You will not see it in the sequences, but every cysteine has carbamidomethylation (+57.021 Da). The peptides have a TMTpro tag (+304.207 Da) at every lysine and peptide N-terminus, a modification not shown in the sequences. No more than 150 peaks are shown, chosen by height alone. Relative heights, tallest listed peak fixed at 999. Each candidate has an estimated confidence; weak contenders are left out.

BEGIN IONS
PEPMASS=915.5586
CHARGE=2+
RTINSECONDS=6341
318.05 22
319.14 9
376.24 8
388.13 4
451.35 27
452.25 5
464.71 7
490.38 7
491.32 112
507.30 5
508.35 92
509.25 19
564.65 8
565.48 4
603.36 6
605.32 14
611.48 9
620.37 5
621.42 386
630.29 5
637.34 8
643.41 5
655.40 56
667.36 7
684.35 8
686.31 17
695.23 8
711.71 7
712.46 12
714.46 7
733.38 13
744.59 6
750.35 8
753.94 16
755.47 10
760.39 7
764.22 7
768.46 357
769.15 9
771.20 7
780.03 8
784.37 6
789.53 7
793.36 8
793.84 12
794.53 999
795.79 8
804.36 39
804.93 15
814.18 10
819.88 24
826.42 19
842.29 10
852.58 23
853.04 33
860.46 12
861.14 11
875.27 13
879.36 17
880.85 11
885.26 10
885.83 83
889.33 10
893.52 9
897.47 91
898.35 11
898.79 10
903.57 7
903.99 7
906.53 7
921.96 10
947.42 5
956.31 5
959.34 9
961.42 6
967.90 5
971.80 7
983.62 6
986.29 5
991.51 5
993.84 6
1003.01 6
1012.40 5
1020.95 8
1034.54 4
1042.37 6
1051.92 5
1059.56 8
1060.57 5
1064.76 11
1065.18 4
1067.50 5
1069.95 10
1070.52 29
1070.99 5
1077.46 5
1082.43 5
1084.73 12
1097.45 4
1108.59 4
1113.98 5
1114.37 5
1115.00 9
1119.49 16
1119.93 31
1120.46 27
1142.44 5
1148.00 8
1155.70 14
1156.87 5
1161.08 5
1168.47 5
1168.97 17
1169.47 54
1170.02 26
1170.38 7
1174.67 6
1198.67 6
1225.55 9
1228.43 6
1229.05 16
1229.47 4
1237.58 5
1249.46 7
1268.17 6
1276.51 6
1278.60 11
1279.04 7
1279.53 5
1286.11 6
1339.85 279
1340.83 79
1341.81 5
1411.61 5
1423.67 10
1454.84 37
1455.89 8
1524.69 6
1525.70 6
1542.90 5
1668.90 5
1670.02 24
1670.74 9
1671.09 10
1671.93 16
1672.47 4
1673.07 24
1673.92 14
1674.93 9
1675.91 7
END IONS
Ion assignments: 621.42 y12 2+, 1339.85 y13, 1454.84 y14, 491.32 b2, 1340.83 y13 13C, 1455.89 y14 13C
Rank 1: ADPSATVLSVALLLR
Confidence: tentative
Close rivals: n/a
Neutral mass: 1829.103 Da

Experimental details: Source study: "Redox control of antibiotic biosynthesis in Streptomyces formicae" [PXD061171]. Origin (species): Streptomyces formicae. The sample: material: whole-cell biomass; medium: SFM agar; time: 5 days growth. The digestion used trypsin. The instrument in this experiment was Orbitrap Eclipse; ions were fragmented by CID. MS2 resolution: low (0.5 m/z tolerance).